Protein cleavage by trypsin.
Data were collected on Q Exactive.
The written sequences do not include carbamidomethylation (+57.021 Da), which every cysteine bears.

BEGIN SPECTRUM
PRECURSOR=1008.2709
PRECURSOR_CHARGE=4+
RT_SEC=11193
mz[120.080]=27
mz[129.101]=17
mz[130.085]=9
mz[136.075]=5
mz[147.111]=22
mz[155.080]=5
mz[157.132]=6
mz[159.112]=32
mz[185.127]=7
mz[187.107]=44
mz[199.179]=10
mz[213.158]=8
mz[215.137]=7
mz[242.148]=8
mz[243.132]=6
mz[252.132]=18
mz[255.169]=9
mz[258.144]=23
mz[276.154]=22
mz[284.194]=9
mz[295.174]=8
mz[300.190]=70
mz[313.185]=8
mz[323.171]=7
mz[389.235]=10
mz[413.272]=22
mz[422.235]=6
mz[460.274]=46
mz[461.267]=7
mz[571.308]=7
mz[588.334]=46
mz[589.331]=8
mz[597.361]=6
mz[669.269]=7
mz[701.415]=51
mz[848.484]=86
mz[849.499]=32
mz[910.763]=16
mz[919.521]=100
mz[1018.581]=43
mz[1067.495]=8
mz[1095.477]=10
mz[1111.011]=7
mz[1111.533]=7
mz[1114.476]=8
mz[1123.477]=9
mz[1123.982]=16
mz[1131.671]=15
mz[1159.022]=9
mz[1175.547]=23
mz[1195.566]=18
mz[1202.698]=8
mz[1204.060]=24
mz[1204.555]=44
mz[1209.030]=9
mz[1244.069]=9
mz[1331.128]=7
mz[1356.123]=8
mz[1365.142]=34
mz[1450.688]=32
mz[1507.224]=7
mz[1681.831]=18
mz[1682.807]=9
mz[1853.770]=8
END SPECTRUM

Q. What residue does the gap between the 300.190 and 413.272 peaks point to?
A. With a residue mass of 113.084, leucine or isoleucine (L/I) matches the gap of 113.082.

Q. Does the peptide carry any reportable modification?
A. No modifications to list.

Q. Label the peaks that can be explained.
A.
147.111 y1
276.154 y2
389.235 y3
460.274 y4
588.334 y5
701.415 y6
848.484 y7
919.521 y8
1018.581 y9
1131.671 y10
1202.698 y11
187.107 b2
300.190 b3
413.272 b4
1681.831 b15
1175.547 b21^2
1204.060 b22^2
1365.142 b26^2
129.101 y1-H2O
130.085 y1-NH3
258.144 y2-H2O
571.308 y5-NH3
597.361 b6-H2O
1244.069 b23-NH3^2
1356.123 b26-H2O^2
159.112 a2
155.080 GP internal
157.132 AL-CO internal
185.127 AL internal
213.158 VL internal
215.137 IT internal
242.148 LQ internal
243.132 LE internal
252.132 GPP internal
284.194 VAL internal
313.185 LQA internal
323.171 PPGA internal
422.235 PPGAV internal
669.269 PPEETD internal
120.080 immonium F
1204.555 b22^2 iso1

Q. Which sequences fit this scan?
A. SVLITTGFPTHFNHEPPEETDGPPGAVALVAFLQALEK, high

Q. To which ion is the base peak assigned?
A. m/z 919.521 is due to y8, that is, the last 8 residues (AFLQALEK), charge 1+.

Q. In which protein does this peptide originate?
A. D-glutamate cyclase, mitochondrial (DGLUCY, Q7Z3D6, Homo sapiens), residues 332 to 369.